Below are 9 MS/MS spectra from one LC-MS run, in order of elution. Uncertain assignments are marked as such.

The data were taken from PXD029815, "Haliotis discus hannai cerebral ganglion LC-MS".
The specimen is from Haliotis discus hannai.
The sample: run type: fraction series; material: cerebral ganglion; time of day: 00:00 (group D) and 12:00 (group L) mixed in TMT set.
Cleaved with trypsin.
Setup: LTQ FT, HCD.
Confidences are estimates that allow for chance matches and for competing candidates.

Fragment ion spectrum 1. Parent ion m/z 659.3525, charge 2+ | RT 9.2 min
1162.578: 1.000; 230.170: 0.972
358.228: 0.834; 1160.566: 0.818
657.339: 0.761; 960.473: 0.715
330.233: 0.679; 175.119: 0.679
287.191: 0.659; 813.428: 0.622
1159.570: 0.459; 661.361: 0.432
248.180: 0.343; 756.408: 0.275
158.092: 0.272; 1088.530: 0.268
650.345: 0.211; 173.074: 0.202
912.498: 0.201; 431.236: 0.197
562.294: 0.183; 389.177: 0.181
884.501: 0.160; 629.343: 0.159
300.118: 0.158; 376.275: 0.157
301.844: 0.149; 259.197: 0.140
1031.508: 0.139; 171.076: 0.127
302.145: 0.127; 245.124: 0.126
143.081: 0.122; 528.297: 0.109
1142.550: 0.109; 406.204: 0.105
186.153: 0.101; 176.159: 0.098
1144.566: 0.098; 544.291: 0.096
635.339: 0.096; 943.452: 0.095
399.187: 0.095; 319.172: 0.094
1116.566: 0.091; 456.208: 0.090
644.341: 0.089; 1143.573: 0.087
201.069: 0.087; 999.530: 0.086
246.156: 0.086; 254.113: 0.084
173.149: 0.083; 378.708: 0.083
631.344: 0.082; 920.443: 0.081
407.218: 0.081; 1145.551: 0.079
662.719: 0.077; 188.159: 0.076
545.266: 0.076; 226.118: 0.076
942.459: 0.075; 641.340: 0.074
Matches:
  (tmt)-GAP(ox)GEVGVSGSR | 0.75
  other | 0.25
Observed mass: 1316.690 Da
Marked peaks: whole tag at 230.170; b2 at 358.228; b5 at 657.339; y10 at 960.473; a2 at 330.233; y1 at 175.119; b1 at 287.191; b7 at 813.428; y7 at 661.361; b6 at 756.408; y1-NH3 at 158.092; prec-H2O^2+ at 650.345; b8 at 912.498; y6 at 562.294; y4-NH3 at 389.177; a8 at 884.501; a5 at 629.343; P(ox)GE internal at 300.118; a1 at 259.197; y11 at 1031.508; P(ox)G internal at 171.076; y3-NH3 at 302.145; y2-NH3 at 245.124; P(ox)G-CO internal at 143.081; b4 at 528.297; y4 at 406.204; y10-NH3 at 943.452; P(ox)GEV internal at 399.187; y3 at 319.172; P(ox)GEVG internal at 456.208; y7-NH3 at 644.341; b11 at 1143.573; b9 at 999.530; y6-NH3 at 545.266; y10-H2O at 942.459

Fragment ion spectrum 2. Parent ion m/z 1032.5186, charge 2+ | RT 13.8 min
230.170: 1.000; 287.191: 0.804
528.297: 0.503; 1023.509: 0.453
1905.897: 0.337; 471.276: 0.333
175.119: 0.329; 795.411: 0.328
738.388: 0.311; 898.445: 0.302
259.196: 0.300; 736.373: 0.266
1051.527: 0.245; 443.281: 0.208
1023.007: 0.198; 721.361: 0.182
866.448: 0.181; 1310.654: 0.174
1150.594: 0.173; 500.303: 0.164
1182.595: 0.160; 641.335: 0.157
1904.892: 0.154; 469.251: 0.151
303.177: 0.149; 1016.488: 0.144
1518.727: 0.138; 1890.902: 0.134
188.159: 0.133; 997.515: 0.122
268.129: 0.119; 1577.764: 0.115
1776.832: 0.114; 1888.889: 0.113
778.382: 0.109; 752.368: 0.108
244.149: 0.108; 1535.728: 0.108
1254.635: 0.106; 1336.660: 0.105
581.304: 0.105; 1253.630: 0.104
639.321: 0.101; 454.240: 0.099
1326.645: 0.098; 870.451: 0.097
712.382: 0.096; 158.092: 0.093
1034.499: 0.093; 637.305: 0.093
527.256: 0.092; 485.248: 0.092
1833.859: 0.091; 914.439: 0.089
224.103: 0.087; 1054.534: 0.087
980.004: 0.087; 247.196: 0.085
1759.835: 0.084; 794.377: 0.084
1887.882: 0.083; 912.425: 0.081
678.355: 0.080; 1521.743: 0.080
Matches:
  (tmt)-GPSGP(ox)SGEVGQAGPPGP(ox)AGAR | 0.65
  (tmt)-GP(ox)SGPSGEVGQAGPP(ox)GPAGAR | 0.05
  other | 0.30
Positional isomers that this scan does not fully resolve.
Observed mass: 2063.023 Da
Marked peaks (best match): whole tag at 230.170; b1 at 287.191; b4 at 528.297; prec-H2O^2+ at 1023.509; b3 at 471.276; y1 at 175.119; y9 at 795.411; y8 at 738.388; a1 at 259.196; y12 at 1051.527; a3 at 443.281; y8-NH3 at 721.361; y10 at 866.448; y13 at 1150.594; a4 at 500.303; y3 at 303.177; y17-H2O at 1518.727; PGP(ox) internal at 268.129; b16 at 1577.764; y9-NH3 at 778.382; y15 at 1336.660; b13 at 1326.645; y1-NH3 at 158.092; y12-NH3 at 1034.499; y6-NH3 at 527.256; b8 at 914.439; y20-H2O at 1759.835

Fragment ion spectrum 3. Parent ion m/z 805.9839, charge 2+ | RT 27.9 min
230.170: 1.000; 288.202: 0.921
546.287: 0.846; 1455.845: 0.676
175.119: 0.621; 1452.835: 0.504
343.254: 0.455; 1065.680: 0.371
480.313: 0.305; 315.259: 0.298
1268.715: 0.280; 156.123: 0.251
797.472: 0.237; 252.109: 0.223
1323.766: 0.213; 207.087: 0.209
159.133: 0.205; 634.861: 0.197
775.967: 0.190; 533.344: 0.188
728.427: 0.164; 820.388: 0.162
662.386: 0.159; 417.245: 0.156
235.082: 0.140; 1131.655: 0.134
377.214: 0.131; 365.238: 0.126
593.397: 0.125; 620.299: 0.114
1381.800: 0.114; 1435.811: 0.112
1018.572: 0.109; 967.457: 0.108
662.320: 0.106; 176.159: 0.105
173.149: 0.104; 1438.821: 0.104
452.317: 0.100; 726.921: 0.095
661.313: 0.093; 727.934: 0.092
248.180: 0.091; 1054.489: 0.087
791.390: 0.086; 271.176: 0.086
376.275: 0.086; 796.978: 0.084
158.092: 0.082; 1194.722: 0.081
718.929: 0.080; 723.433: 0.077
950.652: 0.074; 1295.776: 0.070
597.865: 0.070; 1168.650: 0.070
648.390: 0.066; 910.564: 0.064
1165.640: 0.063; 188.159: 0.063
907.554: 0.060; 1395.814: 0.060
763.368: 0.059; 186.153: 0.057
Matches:
  (tmt)-LHLK(tmt)DEEIR | 0.99
Modifications: a TMT 6/10/11-plex tag on the N-terminus and a TMT 6/10/11-plex tag on K4
Precursor mass error: -1.5 ppm
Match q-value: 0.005
Observed mass: 1609.953 Da
Peptide ends: one end was not made by the enzyme
Residues whose order the peaks leave open: none
Marked peaks: whole tag at 230.170; y2 at 288.202; y4 at 546.287; y1 at 175.119; b1 at 343.254; b5 at 1065.680; b2 at 480.313; a1 at 315.259; y8 at 1268.715; prec-NH3^2+ at 797.472; b7 at 1323.766; y8^2+ at 634.861; b5^2+ at 533.344; b7^2+ at 662.386; y3 at 417.245; y7 at 1131.655; b3 at 593.397; y6 at 1018.572; a2 at 452.317; y5 at 661.313; y2-NH3 at 271.176; prec-H2O^2+ at 796.978; y1-NH3 at 158.092; b6 at 1194.722; b8^2+ at 718.929; HLK(tmt)D internal at 723.433; b4 at 950.652; a7 at 1295.776; b6^2+ at 597.865

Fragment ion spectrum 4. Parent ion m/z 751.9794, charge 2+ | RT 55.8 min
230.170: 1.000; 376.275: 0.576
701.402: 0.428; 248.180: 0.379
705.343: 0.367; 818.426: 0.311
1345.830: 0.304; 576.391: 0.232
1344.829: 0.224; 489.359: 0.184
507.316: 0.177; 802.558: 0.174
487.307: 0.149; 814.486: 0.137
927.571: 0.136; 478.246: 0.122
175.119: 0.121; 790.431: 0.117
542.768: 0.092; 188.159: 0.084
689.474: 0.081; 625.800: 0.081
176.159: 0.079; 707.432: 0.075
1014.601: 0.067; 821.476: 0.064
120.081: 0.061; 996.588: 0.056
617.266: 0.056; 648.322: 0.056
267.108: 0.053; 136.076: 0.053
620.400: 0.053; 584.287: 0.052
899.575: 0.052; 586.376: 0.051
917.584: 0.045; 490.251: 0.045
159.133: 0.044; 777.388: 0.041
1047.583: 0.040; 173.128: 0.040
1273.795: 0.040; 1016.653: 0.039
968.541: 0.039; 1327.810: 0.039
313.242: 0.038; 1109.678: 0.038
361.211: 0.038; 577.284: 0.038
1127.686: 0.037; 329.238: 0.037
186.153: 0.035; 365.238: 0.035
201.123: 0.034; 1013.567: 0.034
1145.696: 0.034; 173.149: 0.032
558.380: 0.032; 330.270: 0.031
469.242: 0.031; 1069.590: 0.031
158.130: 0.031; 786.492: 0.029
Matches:
  K(tmt)EVDLLSLK(tmt) | 0.75
  (tmt)-KEVDLLSLK(tmt) | 0.20
Positional isomers that this scan does not fully resolve.
Observed mass: 1501.944 Da
Marked peaks (best match): whole tag at 230.170; y1 at 376.275; b4 at 701.402; y3 at 576.391; y2 at 489.359; y5 at 802.558; b2 at 487.307; b5 at 814.486; b6 at 927.571; y4 at 689.474; b7 at 1014.601; b7-H2O at 996.588; y6-H2O at 899.575; b3 at 586.376; y6 at 917.584; y7 at 1016.653; b8-H2O at 1109.678; b8 at 1127.686; y8 at 1145.696; a3 at 558.380; a1 at 330.270; a5 at 786.492

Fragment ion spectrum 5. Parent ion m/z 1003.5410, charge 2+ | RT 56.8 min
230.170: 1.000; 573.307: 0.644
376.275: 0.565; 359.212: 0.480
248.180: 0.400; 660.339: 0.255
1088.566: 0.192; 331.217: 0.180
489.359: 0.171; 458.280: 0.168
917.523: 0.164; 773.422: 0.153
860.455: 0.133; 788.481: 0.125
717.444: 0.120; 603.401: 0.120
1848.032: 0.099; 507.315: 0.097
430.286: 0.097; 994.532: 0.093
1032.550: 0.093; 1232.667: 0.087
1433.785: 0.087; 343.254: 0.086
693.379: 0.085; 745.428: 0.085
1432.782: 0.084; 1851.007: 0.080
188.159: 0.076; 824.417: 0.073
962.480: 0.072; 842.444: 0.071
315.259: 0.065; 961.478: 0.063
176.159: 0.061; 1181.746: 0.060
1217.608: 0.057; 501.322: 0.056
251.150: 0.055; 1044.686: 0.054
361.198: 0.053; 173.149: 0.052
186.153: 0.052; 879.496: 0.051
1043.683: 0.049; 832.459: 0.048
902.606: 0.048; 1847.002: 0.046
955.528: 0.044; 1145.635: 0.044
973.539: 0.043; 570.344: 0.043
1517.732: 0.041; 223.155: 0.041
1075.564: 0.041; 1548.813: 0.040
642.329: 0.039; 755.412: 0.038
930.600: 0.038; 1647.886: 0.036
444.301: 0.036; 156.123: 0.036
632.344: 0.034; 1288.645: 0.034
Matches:
  (tmt)-EVDSLSLDEANNLK(tmt) with an M+1 precursor | 0.90
Modifications: a TMT 6/10/11-plex tag on the N-terminus and a TMT 6/10/11-plex tag on K14
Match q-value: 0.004
Observed mass: 2005.067 Da (M+1 peak)
Residues whose order the peaks leave open: none
Marked peaks: whole tag at 230.170; b3 at 573.307; y1 at 376.275; b1 at 359.212; b4 at 660.339; b8 at 1088.566; a1 at 331.217; y2 at 489.359; b2 at 458.280; y6 at 917.523; b5 at 773.422; b6 at 860.455; y5 at 788.481; y4 at 717.444; y3 at 603.401; a2 at 430.286; prec-NH3^2+ at 994.532; y7 at 1032.550; y9 at 1232.667; y11 iso1 at 1433.785; a5 at 745.428; y11 at 1432.782; b6-H2O at 842.444; b9 at 1217.608; a6 at 832.459; b7-H2O at 955.528; y8 at 1145.635; b7 at 973.539; b4-H2O at 642.329; b5-H2O at 755.412; a4 at 632.344; b10 at 1288.645

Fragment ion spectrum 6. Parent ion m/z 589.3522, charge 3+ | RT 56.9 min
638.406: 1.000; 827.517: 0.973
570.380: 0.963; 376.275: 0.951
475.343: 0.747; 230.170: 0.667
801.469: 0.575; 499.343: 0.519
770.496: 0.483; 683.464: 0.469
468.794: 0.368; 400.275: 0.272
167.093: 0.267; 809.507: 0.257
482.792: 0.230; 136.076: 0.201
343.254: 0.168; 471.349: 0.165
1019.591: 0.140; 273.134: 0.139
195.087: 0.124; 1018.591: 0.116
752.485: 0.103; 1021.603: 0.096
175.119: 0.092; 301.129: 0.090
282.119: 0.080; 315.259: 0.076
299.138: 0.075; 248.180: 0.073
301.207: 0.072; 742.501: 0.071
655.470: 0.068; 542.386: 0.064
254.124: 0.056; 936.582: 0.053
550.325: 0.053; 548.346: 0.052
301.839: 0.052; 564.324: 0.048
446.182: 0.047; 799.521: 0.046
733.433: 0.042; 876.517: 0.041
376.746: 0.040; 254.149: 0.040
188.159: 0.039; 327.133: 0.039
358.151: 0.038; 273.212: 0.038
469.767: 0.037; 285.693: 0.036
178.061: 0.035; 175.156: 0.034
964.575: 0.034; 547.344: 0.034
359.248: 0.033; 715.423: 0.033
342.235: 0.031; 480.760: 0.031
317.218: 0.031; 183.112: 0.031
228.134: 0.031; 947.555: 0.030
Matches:
  (tmt)-LGVALSGHYYVK(tmt) with an M+1 precursor | 0.99
Modifications: a TMT 6/10/11-plex tag on the N-terminus and a TMT 6/10/11-plex tag on K12
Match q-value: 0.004
Observed mass: 1765.035 Da (M+1 peak)
Residues whose order the peaks leave open: none
Marked peaks: y3 at 638.406; b7 at 827.517; b4 at 570.380; y1 at 376.275; y2 at 475.343; whole tag at 230.170; y4 at 801.469; b3 at 499.343; b6 at 770.496; b5 at 683.464; b2 at 400.275; GH-CO internal at 167.093; b7-H2O at 809.507; b8^2+ at 482.792; imm Y at 136.076; b1 at 343.254; a3 at 471.349; HY-CO internal at 273.134; GH internal at 195.087; b6-H2O at 752.485; HY internal at 301.129; SGH internal at 282.119; a1 at 315.259; YY-CO internal at 299.138; a6 at 742.501; a5 at 655.470; a4 at 542.386; a8 at 936.582; b9^2+ at 564.324; a7 at 799.521; YY internal at 327.133; GHY internal at 358.151; y5^2+ at 469.767; b8 at 964.575; y1-NH3 at 359.248; GVA internal at 228.134

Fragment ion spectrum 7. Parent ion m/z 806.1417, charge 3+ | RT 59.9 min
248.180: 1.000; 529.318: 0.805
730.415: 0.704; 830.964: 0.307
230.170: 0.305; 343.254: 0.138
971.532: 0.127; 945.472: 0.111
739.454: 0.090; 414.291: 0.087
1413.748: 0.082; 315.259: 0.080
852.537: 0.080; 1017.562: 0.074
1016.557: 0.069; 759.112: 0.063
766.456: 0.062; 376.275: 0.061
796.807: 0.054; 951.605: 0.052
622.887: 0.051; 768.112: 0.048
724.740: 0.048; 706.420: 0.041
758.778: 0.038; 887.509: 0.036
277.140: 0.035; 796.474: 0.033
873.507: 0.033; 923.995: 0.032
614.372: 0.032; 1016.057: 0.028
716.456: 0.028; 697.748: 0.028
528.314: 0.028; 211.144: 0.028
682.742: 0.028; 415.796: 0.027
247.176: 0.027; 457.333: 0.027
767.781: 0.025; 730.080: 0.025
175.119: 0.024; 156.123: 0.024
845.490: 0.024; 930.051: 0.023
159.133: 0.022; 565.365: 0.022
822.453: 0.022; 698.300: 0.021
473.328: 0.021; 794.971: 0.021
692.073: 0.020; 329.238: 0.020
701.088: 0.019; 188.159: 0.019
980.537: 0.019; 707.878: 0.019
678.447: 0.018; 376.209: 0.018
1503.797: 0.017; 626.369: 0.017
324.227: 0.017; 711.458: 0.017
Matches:
  (tmt)-LADPLIVHRPAHASHDILVI | 0.90
Modifications: a TMT 6/10/11-plex tag on the N-terminus
Precursor mass error: +3.3 ppm
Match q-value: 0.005
Observed mass: 2415.403 Da
Peptide ends: one end was not made by the enzyme
Residues whose order the peaks leave open: H8-R9, P10-D16, I17-I20
Marked peaks: b3 at 529.318; y15-NH3^2+ at 830.964; whole tag at 230.170; b1 at 343.254; b16-H2O^2+ at 971.532; b5 at 739.454; b2 at 414.291; a1 at 315.259; b6 at 852.537; b12-H2O^2+ at 766.456; b7 at 951.605; b9^2+ at 622.887; y16-NH3^2+ at 887.509; b9-NH3^2+ at 614.372; PLIVHR internal at 716.456; y4 at 457.333; b14-H2O^2+ at 845.490; b16^2+ at 980.537; b4 at 626.369; PLI internal at 324.227; a5 at 711.458

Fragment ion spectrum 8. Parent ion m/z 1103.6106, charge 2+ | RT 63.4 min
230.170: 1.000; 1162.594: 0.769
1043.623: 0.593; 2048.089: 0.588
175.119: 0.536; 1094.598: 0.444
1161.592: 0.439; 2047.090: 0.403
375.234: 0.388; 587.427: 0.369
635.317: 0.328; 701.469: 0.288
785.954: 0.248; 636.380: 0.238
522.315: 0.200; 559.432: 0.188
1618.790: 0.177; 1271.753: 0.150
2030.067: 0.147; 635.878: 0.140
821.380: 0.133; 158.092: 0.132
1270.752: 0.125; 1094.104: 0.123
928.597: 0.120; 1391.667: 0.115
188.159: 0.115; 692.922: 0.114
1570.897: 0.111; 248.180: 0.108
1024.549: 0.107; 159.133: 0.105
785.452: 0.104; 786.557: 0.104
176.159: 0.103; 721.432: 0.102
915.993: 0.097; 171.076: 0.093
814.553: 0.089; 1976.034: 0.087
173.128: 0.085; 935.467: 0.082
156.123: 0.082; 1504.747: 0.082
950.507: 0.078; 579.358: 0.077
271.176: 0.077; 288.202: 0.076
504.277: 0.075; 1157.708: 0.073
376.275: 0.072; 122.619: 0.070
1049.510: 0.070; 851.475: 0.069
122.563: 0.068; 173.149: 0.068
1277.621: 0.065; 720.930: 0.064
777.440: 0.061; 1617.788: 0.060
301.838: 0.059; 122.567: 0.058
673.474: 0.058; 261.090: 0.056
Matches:
  (tmt)-K(tmt)NLNDLNLGEMESLR with an M+2 precursor | 0.98
Modifications: a TMT 6/10/11-plex tag on the N-terminus and a TMT 6/10/11-plex tag on K1
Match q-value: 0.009
Observed mass: 2205.207 Da (M+2 peak)
Residues whose order the peaks leave open: L6-N7
Marked peaks: whole tag at 230.170; y10 iso1 at 1162.594; b5 at 1043.623; y1 at 175.119; y10 at 1161.592; y3 at 375.234; b1 at 587.427; y5 at 635.317; b2 at 701.469; b10^2+ iso1 at 785.954; b7^2+ iso1 at 636.380; a1 at 559.432; y14 iso1 at 1618.790; b7 iso1 at 1271.753; b7^2+ at 635.878; y7 at 821.380; y1-NH3 at 158.092; b7 at 1270.752; b4 at 928.597; b10^2+ at 785.452; a3 at 786.557; b9^2+ iso1 at 721.432; b3 at 814.553; y2-NH3 at 271.176; y2 at 288.202; y4 at 504.277; b9^2+ at 720.930; y14 at 1617.788; a2 at 673.474; EM internal at 261.090

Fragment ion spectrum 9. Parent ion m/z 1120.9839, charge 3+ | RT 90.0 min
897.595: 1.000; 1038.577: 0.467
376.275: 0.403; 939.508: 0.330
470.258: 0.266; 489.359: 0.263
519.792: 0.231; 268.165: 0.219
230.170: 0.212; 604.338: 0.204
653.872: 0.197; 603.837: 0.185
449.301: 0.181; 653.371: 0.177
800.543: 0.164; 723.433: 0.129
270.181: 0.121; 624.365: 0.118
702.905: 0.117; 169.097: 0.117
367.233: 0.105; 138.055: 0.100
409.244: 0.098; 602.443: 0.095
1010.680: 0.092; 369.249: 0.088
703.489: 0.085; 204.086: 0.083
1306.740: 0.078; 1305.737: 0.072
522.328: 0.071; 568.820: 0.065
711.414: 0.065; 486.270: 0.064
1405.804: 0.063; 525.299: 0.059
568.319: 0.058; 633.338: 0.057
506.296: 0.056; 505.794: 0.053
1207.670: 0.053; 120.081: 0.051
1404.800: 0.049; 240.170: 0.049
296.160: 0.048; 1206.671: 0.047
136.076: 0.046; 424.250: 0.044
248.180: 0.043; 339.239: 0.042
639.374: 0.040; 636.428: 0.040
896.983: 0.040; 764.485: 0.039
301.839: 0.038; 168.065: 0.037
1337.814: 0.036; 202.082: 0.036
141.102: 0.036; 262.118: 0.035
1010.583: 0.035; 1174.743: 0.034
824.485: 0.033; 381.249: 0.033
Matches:
  (tmt)-GHTVVTDVPAVVFNSGLVYYIPPTIIK(tmt) with an M+3 precursor | 0.98
Modifications: a TMT 6/10/11-plex tag on the N-terminus and a TMT 6/10/11-plex tag on K27
Observed mass: 3359.930 Da (M+3 peak)
Residues whose order the peaks leave open: G1-H2, F13-Y20
Marked peaks: y6 at 897.595; b8 at 1038.577; y1 at 376.275; b7 at 939.508; b7^2+ at 470.258; y2 at 489.359; b8^2+ at 519.792; VPA internal at 268.165; whole tag at 230.170; b10^2+ iso1 at 604.338; b11^2+ iso1 at 653.872; b10^2+ at 603.837; y6^2+ at 449.301; b11^2+ at 653.371; y5 at 800.543; b5 at 723.433; AVV internal at 270.181; b4 at 624.365; b12^2+ at 702.905; PA internal at 169.097; VPAV internal at 367.233; IPPT internal at 409.244; y3 at 602.443; y7 at 1010.680; y4 at 703.489; b11 iso1 at 1306.740; b11 at 1305.737; PPTII internal at 522.328; b9^2+ iso1 at 568.820; b12 iso1 at 1405.804; b3 at 525.299; b9^2+ at 568.319; b10 iso1 at 1207.670; imm F at 120.081; b12 at 1404.800; PPT internal at 296.160; b10 at 1206.671; imm Y at 136.076; b2 at 424.250; NS internal at 202.082; PA-CO internal at 141.102; FN internal at 262.118; a8 at 1010.583; b6 at 824.485